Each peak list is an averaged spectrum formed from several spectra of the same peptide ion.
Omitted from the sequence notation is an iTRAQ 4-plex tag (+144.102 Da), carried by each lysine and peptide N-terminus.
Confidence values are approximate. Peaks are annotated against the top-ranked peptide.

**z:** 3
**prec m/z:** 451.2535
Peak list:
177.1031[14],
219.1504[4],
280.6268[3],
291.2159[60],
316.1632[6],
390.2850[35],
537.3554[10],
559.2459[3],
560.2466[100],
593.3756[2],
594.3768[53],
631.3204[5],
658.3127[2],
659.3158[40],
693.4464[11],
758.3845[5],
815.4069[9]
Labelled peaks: 291.2159 = y1; 390.2850 = y2; 537.3554 = y3; 560.2466 = b4; 594.3768 = y4; 631.3204 = a5; 659.3158 = b5; 693.4464 = y5; 758.3845 = b6; 815.4069 = b7
Ranked matches:
1) DGQDVVGFVK - very strong
Modified residues: only the fixed ones
Explained intensity: 91%
Bonds covered: 6 of 9
Stretches of unproven order: D1-D4

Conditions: Sample origin: Plasmodium falciparum. Fragment ions were generated by HCD.